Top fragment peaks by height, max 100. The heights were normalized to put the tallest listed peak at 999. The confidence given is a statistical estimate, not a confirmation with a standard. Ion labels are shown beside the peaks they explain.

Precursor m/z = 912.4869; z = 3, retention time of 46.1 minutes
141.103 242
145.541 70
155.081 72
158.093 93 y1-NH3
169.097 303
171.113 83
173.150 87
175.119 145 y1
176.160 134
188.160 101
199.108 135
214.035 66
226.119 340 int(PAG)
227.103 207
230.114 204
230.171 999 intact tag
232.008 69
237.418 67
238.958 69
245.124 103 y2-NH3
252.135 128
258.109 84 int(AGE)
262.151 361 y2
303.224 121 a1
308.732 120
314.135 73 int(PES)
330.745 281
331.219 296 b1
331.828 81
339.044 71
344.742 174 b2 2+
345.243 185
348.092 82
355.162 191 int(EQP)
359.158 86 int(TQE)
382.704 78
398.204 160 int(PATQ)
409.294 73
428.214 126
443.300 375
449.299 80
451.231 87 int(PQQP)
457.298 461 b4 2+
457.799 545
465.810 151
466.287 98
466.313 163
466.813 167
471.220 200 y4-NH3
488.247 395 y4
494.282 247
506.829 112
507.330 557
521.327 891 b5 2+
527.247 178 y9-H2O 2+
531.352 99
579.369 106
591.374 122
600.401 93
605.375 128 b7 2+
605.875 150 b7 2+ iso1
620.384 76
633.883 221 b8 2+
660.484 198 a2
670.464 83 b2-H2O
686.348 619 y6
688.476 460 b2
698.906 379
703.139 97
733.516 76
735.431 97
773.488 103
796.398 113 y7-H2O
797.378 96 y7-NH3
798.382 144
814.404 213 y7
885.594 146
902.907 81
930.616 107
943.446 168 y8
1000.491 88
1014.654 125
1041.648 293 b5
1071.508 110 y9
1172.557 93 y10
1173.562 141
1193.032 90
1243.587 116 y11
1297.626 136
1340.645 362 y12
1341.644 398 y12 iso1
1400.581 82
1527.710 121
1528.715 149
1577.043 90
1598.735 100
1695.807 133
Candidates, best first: {"[+229.1629]-TK[+229.1629]PQQPAGEPATQEQPTPESR": "99%"}
Molecular formula: C111[13C]8H193N31[15N]2O40; Calculated monoisotopic mass: 2734.4292 Da; Mass error: +3.5 ppm; Explained intensity: 52%; Neutral mass: 2734.439 Da

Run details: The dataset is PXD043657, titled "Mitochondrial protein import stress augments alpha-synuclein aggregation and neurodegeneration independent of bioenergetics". This one is from Mus musculus. Conditions of this sample: material: spinal cord, Triton X-100 insoluble fraction; extract: 0.5% Triton X-100 insoluble fraction. Digestion enzyme: trypsin. Instrument = Orbitrap Fusion Lumos.